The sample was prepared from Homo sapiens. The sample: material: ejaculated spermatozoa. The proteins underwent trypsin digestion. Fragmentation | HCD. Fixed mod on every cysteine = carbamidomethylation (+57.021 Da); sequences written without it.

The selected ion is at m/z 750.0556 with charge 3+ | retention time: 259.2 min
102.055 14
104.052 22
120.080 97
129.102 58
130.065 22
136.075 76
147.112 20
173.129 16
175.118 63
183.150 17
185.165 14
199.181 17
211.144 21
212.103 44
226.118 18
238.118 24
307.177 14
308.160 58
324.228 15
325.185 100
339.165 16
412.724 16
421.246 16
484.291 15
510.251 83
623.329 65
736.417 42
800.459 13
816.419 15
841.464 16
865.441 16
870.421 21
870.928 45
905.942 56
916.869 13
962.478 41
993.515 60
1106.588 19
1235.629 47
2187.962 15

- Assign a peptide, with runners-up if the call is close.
  NPLLASCEKEIQELLGFMR
How sure: 99%

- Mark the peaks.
  175.118 = y1; 510.251 = y4; 623.329 = y5; 736.417 = y6; 993.515 = y8; 1106.588 = y9; 1235.629 = y10; 870.421 = y14^2; 905.942 = y15^2; 962.478 = y16^2; 212.103 = b2; 325.185 = b3; 307.177 = b3-18; 308.160 = b3-17; 421.246 = b4-17; 183.150 = int PL-28; 211.144 = int PL; 324.228 = int PLL; 102.055 = immonium E; 104.052 = immonium M; 120.080 = immonium F; 870.928 = y14^2 M+1

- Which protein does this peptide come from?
  Cilia- and flagella-associated protein 54 (CFAP54, Q96N23), residues 69 to 87.

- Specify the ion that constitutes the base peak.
  Ion b3 is the peak at m/z 325.185: the first 3 residues (NPL), charge 1+.

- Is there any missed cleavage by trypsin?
  The count is 1, after K9.

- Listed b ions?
  b2 and b3.